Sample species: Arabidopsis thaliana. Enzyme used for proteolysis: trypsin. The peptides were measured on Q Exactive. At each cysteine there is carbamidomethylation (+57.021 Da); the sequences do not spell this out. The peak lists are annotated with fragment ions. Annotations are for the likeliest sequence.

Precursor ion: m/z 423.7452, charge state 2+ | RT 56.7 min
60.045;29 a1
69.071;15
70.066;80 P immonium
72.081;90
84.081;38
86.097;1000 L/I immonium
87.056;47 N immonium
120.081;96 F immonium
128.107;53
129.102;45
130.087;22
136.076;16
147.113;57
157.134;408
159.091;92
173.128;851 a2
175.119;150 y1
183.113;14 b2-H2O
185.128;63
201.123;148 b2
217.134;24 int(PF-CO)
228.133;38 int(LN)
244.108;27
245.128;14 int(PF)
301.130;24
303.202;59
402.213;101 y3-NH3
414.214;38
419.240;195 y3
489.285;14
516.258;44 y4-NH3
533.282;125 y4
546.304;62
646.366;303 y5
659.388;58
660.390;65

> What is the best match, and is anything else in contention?
SILNPFR [95%]

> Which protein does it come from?
Protein YIP (C24_LOCUS15524, A0A5S9XKZ3), residues 106 to 112 (not unique: other genes encoding it, 6).

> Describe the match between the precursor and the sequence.
The error is -0.1 ppm relative to the theoretical m/z of 423.7452.